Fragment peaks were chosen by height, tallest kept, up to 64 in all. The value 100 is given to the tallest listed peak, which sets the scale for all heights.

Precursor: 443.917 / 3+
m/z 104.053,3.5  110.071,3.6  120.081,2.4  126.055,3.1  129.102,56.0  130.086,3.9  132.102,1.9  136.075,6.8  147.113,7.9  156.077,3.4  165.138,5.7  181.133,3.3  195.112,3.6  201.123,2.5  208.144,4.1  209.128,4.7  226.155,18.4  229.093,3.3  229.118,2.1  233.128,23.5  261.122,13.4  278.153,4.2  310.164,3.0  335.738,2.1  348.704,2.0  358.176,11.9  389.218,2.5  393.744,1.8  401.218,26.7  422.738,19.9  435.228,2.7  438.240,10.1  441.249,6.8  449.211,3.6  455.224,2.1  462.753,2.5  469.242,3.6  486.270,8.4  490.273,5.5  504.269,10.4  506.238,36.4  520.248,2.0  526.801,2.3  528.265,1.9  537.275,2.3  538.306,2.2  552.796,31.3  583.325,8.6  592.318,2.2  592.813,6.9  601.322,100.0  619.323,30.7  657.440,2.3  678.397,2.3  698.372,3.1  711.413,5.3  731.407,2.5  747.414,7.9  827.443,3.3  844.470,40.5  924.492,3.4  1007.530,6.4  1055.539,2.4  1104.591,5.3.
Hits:
#1 KPPYPKLGGNMK, 0.99
Chemical formula: C61H100N16O15S
Share of listed intensity explained: 87%
Backbone bonds with an ion: 9 of 11
Stretches of unproven order: G8-N10
Identified fragments:
  147.113 y1
  278.153 y2
  506.238 y5
  619.323 y6
  310.164 y6 2+
  747.414 y7
  844.470 y8
  422.738 y8 2+
  1007.530 y9
  504.269 y9 2+
  1104.591 y10
  552.796 y10 2+
  601.322 y11 2+
  401.218 y11 3+
  226.155 b2
  486.270 b4
  583.325 b5
  711.413 b6
  526.801 b10 2+
  592.318 b11 2+
  129.102 y1-H2O
  130.086 y1-NH3
  827.443 y8-NH3
  592.813 y11-NH3 2+
  208.144 b2-H2O
  209.128 b2-NH3
  469.242 b4-NH3
  438.240 parent-NH3 3+
  195.112 int PP
  229.093 int GGN
  233.128 int PY-CO
  261.122 int PY
  358.176 int PPY
  389.218 int YPK
  104.053 Imm-M
  136.075 Imm-Y

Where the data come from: The origin of the sample is Homo sapiens. The data were collected using HCD fragmentation.